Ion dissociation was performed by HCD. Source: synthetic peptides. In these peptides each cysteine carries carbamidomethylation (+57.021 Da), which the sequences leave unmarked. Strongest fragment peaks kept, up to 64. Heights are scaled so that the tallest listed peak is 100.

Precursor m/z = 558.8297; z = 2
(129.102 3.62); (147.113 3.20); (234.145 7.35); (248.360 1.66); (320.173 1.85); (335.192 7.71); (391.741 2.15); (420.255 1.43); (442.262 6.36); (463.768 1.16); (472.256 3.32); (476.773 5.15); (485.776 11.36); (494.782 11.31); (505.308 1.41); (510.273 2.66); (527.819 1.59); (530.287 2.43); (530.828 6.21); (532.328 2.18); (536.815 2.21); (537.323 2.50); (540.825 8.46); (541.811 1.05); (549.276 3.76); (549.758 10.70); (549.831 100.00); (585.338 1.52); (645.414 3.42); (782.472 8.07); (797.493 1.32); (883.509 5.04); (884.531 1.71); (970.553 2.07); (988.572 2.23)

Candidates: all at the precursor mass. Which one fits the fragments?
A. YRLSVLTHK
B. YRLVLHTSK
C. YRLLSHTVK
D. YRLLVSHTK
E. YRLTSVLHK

The peptide is YRLVLHTSK (B).

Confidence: 99%
Interpreted peaks: 129.102 (y1-H2O), 147.113 (y1), 234.145 (y2), 320.173 (b2), 335.192 (y3), 391.741 (b6++), 442.262 (b7++), 472.256 (y4), 476.773 (b8-H2O++), 485.776 (b8++), 532.328 (b4), 549.831 (prec-H2O++), 585.338 (y5), 645.414 (b5), 782.472 (b6), 797.493 (y7), 883.509 (b7), 970.553 (b8)